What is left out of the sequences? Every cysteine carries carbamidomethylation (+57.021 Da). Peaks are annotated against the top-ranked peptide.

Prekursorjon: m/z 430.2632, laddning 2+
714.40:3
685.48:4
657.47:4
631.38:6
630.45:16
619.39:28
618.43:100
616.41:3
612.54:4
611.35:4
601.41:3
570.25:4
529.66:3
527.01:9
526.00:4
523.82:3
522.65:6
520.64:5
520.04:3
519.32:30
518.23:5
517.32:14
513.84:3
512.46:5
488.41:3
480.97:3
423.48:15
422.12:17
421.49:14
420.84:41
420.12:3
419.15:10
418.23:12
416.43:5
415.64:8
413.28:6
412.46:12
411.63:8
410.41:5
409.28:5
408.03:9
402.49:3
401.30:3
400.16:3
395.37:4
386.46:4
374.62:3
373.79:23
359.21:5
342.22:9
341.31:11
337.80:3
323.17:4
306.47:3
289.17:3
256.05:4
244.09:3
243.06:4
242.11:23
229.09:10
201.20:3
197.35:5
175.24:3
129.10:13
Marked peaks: [(175.24, "y(1)"), (242.11, "b(2)"), (341.31, "b(3)"), (359.21, "y(3)"), (373.79, "y(6)^2+"), (420.84, "precursor-H2O^2+"), (422.12, "precursor-NH3^2+"), (519.32, "y(4)"), (601.41, "y(5)-NH3"), (618.43, "y(5)"), (619.39, "y(5) 13C"), (685.48, "b(6)")]
Best match: LKVCALR
Estimated probability: 80%
Other possibilities: LKM(ox)PARK [15%]
Observed mass: 858.512 Da

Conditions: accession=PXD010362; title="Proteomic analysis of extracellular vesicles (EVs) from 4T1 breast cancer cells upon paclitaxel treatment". The sample comes from Mus musculus. Sample conditions: strain: 4T1; material: extracellular vesicles; treatment: vehicle (cremophor); time: 72 h; medium: EV-depleted medium with 5% FBS. What were the spectra measured on? LTQ Orbitrap Elite. Fragment m/z values are accurate only to about 0.5.